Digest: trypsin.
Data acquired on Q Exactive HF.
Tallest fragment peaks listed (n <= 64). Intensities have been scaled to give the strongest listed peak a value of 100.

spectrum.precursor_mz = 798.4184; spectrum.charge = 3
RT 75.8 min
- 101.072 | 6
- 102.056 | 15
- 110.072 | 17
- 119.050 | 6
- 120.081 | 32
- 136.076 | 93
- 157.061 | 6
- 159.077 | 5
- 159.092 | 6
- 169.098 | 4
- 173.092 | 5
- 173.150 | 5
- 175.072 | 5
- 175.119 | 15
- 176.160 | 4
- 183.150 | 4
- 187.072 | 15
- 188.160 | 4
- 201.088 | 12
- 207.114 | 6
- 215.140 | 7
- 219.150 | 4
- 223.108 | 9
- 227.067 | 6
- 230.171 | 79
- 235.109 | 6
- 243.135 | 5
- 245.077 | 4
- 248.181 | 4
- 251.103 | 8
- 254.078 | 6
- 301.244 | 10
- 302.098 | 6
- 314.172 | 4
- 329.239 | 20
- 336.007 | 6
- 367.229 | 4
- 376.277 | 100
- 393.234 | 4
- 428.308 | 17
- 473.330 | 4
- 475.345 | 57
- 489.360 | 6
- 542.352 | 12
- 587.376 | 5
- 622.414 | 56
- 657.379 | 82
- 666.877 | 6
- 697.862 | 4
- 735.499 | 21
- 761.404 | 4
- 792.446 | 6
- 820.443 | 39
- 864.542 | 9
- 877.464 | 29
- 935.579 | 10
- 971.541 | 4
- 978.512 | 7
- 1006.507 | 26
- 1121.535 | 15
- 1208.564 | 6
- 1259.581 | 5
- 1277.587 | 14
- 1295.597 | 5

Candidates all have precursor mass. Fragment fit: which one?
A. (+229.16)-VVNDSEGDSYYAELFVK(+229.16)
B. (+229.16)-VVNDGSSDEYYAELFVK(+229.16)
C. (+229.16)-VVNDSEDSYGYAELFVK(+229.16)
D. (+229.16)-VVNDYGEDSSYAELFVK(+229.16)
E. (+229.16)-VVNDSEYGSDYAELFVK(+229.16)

D ((+229.16)-VVNDYGEDSSYAELFVK(+229.16)).

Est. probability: 99%
Annotated peaks:
102.06  immonium E
120.08  immonium F
136.08  immonium Y
157.06  internal SS-18
159.08  internal GE-28
173.09  internal AE-28
175.07  internal SS
187.07  internal GE
201.09  internal AE
207.11  internal YA-28
215.14  internal EL-28
223.11  internal SY-28
227.07  internal ED-18
230.17  tag ion
235.11  internal YA
243.14  internal EL
245.08  internal ED
251.10  internal SY
301.24  a1
302.10  internal GED
314.17  internal AEL
329.24  b1
376.28  y1
428.31  b2
475.35  y2
542.35  b3
622.41  y3
657.38  b4
735.50  y4
792.45  a5
820.44  b5
864.54  y5
877.46  b6
935.58  y6
978.51  a7
1006.51  b7
1121.54  b8
1208.56  b9
1277.59  b10-18
1295.60  b10